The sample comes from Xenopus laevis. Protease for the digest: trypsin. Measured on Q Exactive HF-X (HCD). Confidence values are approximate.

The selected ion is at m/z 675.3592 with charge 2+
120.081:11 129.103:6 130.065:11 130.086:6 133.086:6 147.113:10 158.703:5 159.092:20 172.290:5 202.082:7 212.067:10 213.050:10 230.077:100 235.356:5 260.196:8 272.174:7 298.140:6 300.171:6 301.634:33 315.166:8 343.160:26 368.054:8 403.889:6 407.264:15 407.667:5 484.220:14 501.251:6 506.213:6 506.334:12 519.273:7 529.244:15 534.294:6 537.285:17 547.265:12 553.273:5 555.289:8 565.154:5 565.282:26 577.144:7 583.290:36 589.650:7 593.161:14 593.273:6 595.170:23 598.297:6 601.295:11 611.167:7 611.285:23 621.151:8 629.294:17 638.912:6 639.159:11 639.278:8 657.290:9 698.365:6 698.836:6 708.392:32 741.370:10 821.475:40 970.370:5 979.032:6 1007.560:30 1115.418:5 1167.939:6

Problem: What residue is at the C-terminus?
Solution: Residue: lysine (K).

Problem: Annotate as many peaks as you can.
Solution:
- 147.113: y1
- 260.196: y2
- 407.264: y3
- 506.334: y4
- 708.392: y6
- 821.475: y7
- 1007.560: y8
- 230.077: b2
- 343.160: b3
- 529.244: b4
- 129.103: y1-H2O
- 130.086: y1-NH3
- 212.067: b2-H2O
- 213.050: b2-NH3
- 202.082: a2
- 315.166: a3
- 272.174: internal LW-CO
- 300.171: internal LW
- 120.081: immonium F
- 159.092: immonium W

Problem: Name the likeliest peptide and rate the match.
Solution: DNLWLSDVFLK (0.99)